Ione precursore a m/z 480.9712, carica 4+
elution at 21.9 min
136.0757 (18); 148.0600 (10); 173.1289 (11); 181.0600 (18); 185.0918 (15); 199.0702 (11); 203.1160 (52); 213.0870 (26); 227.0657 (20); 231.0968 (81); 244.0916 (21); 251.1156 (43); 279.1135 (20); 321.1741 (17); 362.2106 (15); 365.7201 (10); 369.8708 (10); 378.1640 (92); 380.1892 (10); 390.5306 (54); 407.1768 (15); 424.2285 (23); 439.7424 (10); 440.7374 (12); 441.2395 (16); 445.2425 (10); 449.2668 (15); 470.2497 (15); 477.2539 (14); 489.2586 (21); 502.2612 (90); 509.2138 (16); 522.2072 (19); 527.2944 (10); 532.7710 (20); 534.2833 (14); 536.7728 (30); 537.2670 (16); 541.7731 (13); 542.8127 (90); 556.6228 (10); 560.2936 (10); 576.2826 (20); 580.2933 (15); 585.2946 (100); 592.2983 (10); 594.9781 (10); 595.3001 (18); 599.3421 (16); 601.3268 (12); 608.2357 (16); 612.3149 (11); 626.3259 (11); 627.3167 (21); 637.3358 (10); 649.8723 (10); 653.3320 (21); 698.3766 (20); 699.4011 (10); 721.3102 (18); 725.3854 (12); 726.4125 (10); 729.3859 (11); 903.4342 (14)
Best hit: TEFMQDPDEEHLKKSS - 99%
Chemical formula: C81H125N21O31S | Matched intensity: 35% | Bonds covered: 8 of 15 | Species: Homo sapiens | Measured neutral mass: 1919.856 Da | Order not shown by the fragments: T1-E2, Q5-D6, D8-E10, H11-L12, K14-S16
Peak assignments:
585.2946 y10^2+
378.1640 b3
231.0968 b2
390.5306 y10^3+
536.7728 y9^2+
213.0870 b2-18
576.2826 y10-18^2+
721.3102 PDEEHL internal
321.1741 y3
509.2138 b4
470.2497 y8-18^2+
449.2668 y4
380.1892 EHL internal
699.4011 y6

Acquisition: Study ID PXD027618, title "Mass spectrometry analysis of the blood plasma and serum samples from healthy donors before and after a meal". Source species: Homo sapiens. Sample details: material: blood serum; clinical group: healthy; extract: endogenous peptides (below 10 kDa ultrafiltrate, C18 desalted). Enzyme field: none; sample not digested. Spectra from Q Exactive HF.